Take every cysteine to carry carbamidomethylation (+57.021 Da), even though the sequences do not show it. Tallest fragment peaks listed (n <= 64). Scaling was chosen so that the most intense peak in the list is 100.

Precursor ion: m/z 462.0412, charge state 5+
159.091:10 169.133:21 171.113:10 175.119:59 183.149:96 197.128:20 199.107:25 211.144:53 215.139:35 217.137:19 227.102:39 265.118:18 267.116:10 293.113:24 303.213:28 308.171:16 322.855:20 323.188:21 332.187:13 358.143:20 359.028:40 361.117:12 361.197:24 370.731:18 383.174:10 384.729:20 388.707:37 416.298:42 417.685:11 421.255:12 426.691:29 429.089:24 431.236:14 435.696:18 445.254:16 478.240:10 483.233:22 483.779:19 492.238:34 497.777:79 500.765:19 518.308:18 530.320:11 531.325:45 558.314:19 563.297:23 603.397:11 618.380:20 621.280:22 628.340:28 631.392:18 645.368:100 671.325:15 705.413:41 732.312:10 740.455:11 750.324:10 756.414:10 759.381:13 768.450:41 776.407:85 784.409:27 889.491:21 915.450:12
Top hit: PIIGHLHPEMYEIMNDIKR
Certainty: very strong, 99%
Competing matches: nothing close
Mods: none
Molecular formula: C103H164N28O28S2
Explained intensity: 64%
Bonds covered: 13 of 18
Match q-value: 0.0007
Order not fixed by the main ion series: P1-I2, I3-H5, P8-E9, Y11-E12
Ions assigned: 645.368 -> y5; 183.149 -> a2; 776.407 -> y6; 497.777 -> b9 2+; 175.119 -> y1; 211.144 -> b2; 531.325 -> y4; 416.298 -> y3; 768.450 -> b7; 227.102 -> internal-PE; 388.707 -> y6 2+; 628.340 -> y5-NH3; 303.213 -> y2; 199.107 -> internal-PE-CO; 293.113 -> internal-YE; 563.297 -> b10 2+; 889.491 -> y7; 323.188 -> y5 2+; 358.143 -> internal-PEM; 384.729 -> b7 2+; 500.765 -> y8-H2O 2+; 518.308 -> b5; 631.392 -> b6; 265.118 -> internal-YE-CO; 308.171 -> internal-IGH; 445.254 -> y7 2+; 332.187 -> b9 3+; 759.381 -> y6-NH3; 421.255 -> internal-IIGH; 361.117 -> internal-MND; 603.397 -> a6; 740.455 -> a7; 171.113 -> internal-IG

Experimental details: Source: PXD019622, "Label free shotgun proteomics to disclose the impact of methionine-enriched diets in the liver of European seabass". Sample species: Dicentrarchus labrax. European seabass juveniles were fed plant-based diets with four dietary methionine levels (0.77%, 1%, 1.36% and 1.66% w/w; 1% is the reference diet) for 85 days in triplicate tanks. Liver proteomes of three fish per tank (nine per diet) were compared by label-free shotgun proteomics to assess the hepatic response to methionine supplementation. Conditions of this sample: material: liver; time: 85 days of feeding. Enzyme used for proteolysis: trypsin. Acquisition was done on Q Exactive.